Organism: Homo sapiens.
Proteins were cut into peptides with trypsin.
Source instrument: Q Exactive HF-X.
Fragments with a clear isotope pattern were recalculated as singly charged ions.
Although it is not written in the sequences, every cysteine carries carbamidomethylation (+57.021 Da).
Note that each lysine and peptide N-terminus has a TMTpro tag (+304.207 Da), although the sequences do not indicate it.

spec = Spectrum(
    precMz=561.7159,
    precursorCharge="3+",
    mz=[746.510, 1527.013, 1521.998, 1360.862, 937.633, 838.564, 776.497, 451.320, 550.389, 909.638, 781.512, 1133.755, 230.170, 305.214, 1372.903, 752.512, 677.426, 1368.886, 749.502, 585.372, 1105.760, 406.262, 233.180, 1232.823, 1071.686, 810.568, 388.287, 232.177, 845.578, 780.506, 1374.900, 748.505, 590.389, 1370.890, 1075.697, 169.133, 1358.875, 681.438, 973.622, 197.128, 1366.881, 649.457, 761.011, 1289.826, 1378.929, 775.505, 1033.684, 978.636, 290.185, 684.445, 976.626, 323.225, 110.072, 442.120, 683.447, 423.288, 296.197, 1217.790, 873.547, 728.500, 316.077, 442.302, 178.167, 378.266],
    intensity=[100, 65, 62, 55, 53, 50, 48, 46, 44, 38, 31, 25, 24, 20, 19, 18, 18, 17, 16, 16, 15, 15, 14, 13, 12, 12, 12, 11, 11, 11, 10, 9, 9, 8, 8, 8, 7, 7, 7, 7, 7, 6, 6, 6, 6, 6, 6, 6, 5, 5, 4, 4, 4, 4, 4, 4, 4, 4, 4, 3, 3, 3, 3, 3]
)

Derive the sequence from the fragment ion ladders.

The uncharged mass of the precursor at m/z 561.7159 (3+) is 1682.126 Da.

y series, C-terminal end first, starting from the mass of water plus a proton (19.018):
y1 451.320: +432.302 = K(+304.21)
y2 550.389: +99.069 = V
y3 649.457: +99.068 = V
y4 746.510: +97.053 = P
y5 845.578: +99.068 = V
Remaining mass between the last y ion and MH+: 837.56 = tentatively K(+304.21) + T, after taking off the terminal +304.21, order unknown

b series read N-terminus first; origin at a proton (1.007):
b1 406.262: +405.255 = T with the terminal +304.21
b2 838.564: +432.302 = K(+304.21)
b3 937.633: +99.069 = V
b5 1133.755: +196.122 = tentatively P + V, order unknown
b6 1232.823: +99.068 = V
MH+ - H2O - last b ion: 432.30 = K(+304.21)

The peptide assignment is TKVPVVK, for which the calculated mass is 1682.128 Da.

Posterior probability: 99%
Labelled peaks:
- int VPV, 296.197
- cleaved tag, 305.214
- a1, 378.266
- b1, 406.262
- y5^2+, 423.288
- y1, 451.320
- y2, 550.389
- y3, 649.457
- y4-H2O, 728.500
- y4, 746.510
- a2, 810.568
- b2, 838.564
- y5, 845.578
- a3, 909.638
- b3, 937.633
- a5, 1105.760
- b5, 1133.755
- b6, 1232.823